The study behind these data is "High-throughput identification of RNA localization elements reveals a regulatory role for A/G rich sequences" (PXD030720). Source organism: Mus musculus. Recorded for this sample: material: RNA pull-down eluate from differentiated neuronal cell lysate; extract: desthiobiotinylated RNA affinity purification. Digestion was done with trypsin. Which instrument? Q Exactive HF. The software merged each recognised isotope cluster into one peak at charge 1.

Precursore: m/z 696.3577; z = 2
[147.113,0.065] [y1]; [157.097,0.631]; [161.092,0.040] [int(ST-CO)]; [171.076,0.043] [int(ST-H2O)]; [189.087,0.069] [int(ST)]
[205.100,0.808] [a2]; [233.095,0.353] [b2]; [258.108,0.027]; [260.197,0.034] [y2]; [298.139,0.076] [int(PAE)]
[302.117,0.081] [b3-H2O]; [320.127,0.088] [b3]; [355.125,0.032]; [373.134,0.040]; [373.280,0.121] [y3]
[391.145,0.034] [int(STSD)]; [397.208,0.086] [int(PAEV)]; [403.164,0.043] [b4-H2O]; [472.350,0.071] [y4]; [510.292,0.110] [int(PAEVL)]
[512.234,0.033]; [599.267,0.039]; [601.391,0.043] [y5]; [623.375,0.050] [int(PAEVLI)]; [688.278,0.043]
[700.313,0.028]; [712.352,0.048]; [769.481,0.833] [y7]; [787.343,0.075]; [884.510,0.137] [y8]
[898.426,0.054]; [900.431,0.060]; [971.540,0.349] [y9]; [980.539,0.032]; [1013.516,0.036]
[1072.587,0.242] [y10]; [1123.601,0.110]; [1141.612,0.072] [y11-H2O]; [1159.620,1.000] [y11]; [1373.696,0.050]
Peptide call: TMSTSDPAEVLIK
Match confidence: 99%
PTMs: none
Molecular formula: C59H102N14O22S
Calculated monoisotopic mass: 1390.7014 Da
Mass error: -0.4 ppm
Matched intensity: 78%
Protein: Protein LYRIC (Mtdh, Q80WJ7)
Location: 489-501
Protein's organism: Mus musculus
Residues the ladder does not order: T1-M2, P7-A8